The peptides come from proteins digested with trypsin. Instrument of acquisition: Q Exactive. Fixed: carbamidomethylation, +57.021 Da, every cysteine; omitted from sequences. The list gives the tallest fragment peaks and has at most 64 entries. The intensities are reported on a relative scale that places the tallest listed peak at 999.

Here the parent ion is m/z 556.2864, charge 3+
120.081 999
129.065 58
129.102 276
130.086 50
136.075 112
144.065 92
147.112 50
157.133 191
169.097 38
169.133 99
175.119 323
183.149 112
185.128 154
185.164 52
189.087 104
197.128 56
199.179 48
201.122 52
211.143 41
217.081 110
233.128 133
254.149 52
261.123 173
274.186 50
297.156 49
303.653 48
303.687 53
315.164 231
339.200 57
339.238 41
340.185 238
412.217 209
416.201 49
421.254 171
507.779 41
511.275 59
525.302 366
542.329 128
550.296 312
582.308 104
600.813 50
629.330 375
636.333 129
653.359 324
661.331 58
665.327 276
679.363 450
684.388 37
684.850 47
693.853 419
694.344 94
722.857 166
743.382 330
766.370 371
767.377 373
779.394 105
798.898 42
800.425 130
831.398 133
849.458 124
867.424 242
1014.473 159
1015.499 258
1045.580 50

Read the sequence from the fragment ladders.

The precursor, m/z 556.2864 with charge state 3+, has neutral mass 1665.837 Da.

With water plus a proton (19.018) as the starting point, the y ladder from the C-terminus reads:
y1 175.119: +156.101 = R
y2 274.186: +99.067 = V
y3 421.254: +147.068 = F
y4 550.296: +129.042 = E
y5 665.327: +115.031 = D
y6 766.370: +101.043 = T
y7 867.424: +101.054 = T
y8 1014.473: +147.049 = F
What remains between the final y ion and the whole peptide (MH+)? 652.37 = a gap, left open

b ions, from the N-terminus, starting at a proton (1.007):
b? 315.164: +314.157 = a gap (could be K + W, or Q + W, in either order)
b? 412.217: +97.053 = P
b? 525.302: +113.085 = L/I
b? 653.359: +128.057 = Q
b? 800.425: +147.066 = F

Result: [gap 314.157]PLQFTTDEFVR, incomplete where a mass is shown. Leu and Ile weigh the same, so both are written L.

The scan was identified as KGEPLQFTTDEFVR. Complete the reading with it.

KGE weighs 314.159, for the gap of 314.157.
Calculated mass 1665.836 Da; observed 1665.837 Da.

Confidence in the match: 99%
Marked peaks: 175.12 is y1, 274.19 is y2, 421.25 is y3, 550.30 is y4, 665.33 is y5, 766.37 is y6, 867.42 is y7, 1014.47 is y8, 315.16 is b3, 412.22 is b4, 525.30 is b5, 653.36 is b6, 800.43 is b7, 169.10 is b2-NH3, 297.16 is b3-H2O, 254.15 is b5-H2O++, 636.33 is b6-NH3, 183.15 is internal-PL-CO, 189.09 is internal-TD-CO, 211.14 is internal-PL, 217.08 is internal-TD, 339.20 is internal-PLQ, 340.19 is internal-EPL, 120.08 is immonium F